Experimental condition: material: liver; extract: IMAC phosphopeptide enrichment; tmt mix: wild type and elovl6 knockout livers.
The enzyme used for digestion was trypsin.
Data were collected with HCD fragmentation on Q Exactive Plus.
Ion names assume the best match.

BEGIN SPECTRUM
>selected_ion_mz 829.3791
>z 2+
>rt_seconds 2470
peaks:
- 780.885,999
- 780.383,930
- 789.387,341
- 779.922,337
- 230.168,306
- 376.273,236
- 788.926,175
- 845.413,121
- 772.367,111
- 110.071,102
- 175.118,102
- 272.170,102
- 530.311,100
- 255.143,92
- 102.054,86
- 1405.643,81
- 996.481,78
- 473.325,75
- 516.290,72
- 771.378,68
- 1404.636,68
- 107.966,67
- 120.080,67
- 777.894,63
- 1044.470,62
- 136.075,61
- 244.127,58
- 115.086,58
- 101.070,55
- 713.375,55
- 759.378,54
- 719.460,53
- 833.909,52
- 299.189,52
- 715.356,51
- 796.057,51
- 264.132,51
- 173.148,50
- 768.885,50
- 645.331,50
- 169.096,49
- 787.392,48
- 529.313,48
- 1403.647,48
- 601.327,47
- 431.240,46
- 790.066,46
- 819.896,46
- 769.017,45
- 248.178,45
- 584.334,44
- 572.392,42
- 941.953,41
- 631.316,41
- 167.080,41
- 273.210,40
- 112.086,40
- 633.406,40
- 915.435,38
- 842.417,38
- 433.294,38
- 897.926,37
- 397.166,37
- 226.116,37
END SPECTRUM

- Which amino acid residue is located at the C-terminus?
  The residue is arginine (R).

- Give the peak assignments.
  immonium E at 102.054 | immonium R-17 at 112.086 | y1 at 175.118 | whole tag at 230.168 | y2-17 at 255.143 | y2 at 272.170 | y4 at 516.290 | y5 at 645.331 | b4-98 at 715.356 | parent-98^2 at 780.383 | parent-98^2 13C at 780.885 | y7 at 845.413 | b6-98 at 915.435 | b7-98 at 1044.470

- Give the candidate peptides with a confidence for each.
  [+42.0106]-MK[+229.1629]S[+79.9663]DAEELMPR
Probability: 0.99
Close rivals: none

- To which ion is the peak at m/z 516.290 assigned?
  At m/z 516.290: y4, corresponding to the last 4 residues (LMPR), charge 1+.

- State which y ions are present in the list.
  y1, y2, y4, y5 and y7.